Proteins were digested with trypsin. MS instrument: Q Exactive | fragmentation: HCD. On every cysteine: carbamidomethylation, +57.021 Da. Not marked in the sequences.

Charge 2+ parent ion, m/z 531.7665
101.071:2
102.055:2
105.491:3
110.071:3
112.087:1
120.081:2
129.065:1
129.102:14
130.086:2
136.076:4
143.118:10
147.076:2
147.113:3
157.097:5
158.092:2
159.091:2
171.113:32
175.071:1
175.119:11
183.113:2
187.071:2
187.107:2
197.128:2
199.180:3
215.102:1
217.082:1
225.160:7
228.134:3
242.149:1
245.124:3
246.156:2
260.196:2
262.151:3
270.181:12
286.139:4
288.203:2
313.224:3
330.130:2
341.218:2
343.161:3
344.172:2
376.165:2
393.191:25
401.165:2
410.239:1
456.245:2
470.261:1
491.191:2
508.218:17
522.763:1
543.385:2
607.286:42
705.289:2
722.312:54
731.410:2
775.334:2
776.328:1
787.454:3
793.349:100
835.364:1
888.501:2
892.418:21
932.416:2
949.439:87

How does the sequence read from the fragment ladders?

Precursor neutral mass is 1061.518 Da (m/z 531.7665, charge state 2+).

y ladder from the C-terminus, baseline water + proton = 19.018:
y1 175.119: +156.101 = R
y2 262.151: +87.032 = S
y3 393.191: +131.040 = M
y4 508.218: +115.027 = D
y5 607.286: +99.068 = V
y6 722.312: +115.026 = D
y7 793.349: +71.037 = A
y8 892.418: +99.069 = V
y9 949.439: +57.021 = G
Delta (MH+ - last y): 113.09 = L/I

b series, reading in from the N-terminus, initial value a proton (1.007):
b2 171.113: +170.106 = a gap that may be A + V, or G + L/I (this step gives no order)
b3 270.181: +99.068 = V
b4 341.218: +71.037 = A
b5 456.245: +115.027 = D

The peptide that matches is IGVADVDMSR, with a calculated mass of 1061.518 Da. The mass differences alone cannot distinguish L from I.

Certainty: 99%
Identified fragments: {"immonium R-NH3": 112.087, "GV-CO internal": 129.102, "a2": 143.118, "GV internal": 157.097, "y1-NH3": 158.092, "b2": 171.113, "y1": 175.119, "AD internal": 187.071, "DV-CO internal": 187.107, "DV internal": 215.102, "GVA internal": 228.134, "y2-NH3": 245.124, "y2": 262.151, "b3": 270.181, "VAD internal": 286.139, "a4": 313.224, "DVD internal": 330.130, "b4": 341.218, "GVAD internal": 343.161, "y3-NH3": 376.165, "y3": 393.191, "ADVD internal": 401.165, "b5": 456.245, "y4-NH3": 491.191, "y4": 508.218, "precursor-H2O^2": 522.763, "y5": 607.286, "y6-NH3": 705.289, "y6": 722.312, "y7-H2O": 775.334, "y7-NH3": 776.328, "y7": 793.349, "y8": 892.418, "y9-NH3": 932.416, "y9": 949.439}